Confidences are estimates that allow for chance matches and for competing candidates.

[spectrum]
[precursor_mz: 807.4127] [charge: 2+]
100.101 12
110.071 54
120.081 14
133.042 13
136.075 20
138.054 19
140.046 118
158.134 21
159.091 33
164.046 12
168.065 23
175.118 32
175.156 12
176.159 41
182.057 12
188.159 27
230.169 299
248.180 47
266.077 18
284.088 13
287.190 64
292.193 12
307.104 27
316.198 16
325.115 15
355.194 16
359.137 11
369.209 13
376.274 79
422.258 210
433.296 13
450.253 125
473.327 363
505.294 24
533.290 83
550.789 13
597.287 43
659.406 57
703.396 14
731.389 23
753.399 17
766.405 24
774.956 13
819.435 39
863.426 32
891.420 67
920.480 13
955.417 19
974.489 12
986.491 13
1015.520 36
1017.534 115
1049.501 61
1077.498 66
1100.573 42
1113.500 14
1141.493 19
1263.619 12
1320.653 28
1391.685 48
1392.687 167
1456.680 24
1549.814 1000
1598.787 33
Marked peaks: y1 +K[TMT6plex] 376.274, y2 +P 473.327, y3 +W 659.406, y4 +C[Carbamidomethyl] 819.435, y5 +T 920.480, y6 +P 1017.534, b1 +[TMT6plex]-G 287.190, b2 +Y 450.253, b3 +M[Oxidation] 597.287, b6 +PTC[Carbamidomethyl] 955.417, b7 +W 1141.493, y7-CH4SO 1100.573, b3-CH4SO 533.290, b5-CH4SO 731.389, b6-CH4SO 891.420, b7-CH4SO 1077.498, a2 422.258, a7 1113.500, PTC[Carbamidomethyl] internal 359.137, C(cam) immonium 133.042, Y immonium 136.075, W immonium 159.091, whole tag 230.169
Call: [TMT6plex]-GYM[Oxidation]PTC[Carbamidomethyl]WPK[TMT6plex]
Conf.: secure, 99%
Not ruled out: nothing close
Mods: a TMT 6/10/11-plex tag on the N-terminus, oxidation on M3, carbamidomethylation on C6 and a TMT 6/10/11-plex tag on K9 | Chemical formula: C68[13C]8H114N14[15N]2O18S2 | Matched intensity: 46% | Bond coverage: 8 of 8 | Taxon: Nematostella vectensis

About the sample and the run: The material is from Nematostella vectensis. Sample details: material: decellularized mesoglea (extracellular matrix). The proteins were cleaved with trypsin. MS used: Q Exactive.